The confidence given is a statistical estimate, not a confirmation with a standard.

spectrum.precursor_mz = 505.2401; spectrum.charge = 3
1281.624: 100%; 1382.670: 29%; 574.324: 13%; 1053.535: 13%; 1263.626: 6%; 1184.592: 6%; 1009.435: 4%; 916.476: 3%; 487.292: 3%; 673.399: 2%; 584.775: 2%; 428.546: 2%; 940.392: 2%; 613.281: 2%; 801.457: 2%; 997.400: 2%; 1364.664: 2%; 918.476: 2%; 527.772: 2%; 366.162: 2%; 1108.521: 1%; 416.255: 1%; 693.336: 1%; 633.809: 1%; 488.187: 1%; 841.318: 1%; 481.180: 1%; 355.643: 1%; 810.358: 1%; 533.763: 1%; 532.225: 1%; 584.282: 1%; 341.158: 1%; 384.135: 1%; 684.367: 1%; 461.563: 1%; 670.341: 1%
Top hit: MTPMHDQVSAIQR (99%)
Modified residues: none | Elemental formula: C62H104N20O20S2 | Monoisotopic mass: 1512.7177 Da | Mass error: -12.7 ppm | Cleavages seen: 10 of 12 | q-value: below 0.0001 | Protein match: L-type lectin-like domain-containing protein (PDIGIT_LOCUS8176, A0A9W4UGV6) | Position in protein: 352-364 | Species: Periconia digitata | Precursor neutral mass: 1512.698 Da | Stretches of unproven order: I11-R13
Peak annotations: y_11 at 1281.624 | y_12 at 1382.670 | y_5 at 574.324 | y_9 at 1053.535 | y_11-H2O at 1263.626 | y_10 at 1184.592 | y_8 at 916.476 | y_4 at 487.292 | y_6 at 673.399 | b_8 at 940.392 | y_7 at 801.457 | y_12-H2O at 1364.664 | y_3 at 416.255 | b_7 at 841.318 | PMHD internal at 481.180 | y_10-NH3^2 at 584.282 | y_12^3 at 461.563

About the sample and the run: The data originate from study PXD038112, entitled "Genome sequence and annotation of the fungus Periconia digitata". Material from Periconia digitata was analysed. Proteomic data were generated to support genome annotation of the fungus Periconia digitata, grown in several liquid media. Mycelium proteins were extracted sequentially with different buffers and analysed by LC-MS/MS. Recorded for this sample: strain: Y3 (CNCM I-4278); material: mycelium. Enzyme used for proteolysis: trypsin. Analysis was carried out on timsTOF Pro.